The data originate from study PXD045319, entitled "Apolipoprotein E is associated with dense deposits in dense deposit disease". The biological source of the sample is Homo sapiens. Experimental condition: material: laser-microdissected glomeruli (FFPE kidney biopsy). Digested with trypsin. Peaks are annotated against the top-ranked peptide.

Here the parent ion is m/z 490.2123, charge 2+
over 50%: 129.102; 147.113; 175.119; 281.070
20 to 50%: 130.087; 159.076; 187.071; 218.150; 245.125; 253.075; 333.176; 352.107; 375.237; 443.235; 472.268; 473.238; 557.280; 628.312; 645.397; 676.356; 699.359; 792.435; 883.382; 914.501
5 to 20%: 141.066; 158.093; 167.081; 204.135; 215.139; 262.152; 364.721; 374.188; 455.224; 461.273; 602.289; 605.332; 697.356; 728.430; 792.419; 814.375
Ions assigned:
175.119	y1
443.235	y4
557.280	y5
628.312	y6
699.359	y7
281.070	b2
352.107	b3
158.093	y1-NH3
253.075	a2
Sequence: C[Pyro-carbamidomethyl]HAANPNGR
How sure: 0.75
Competing matches: anything else (0.25)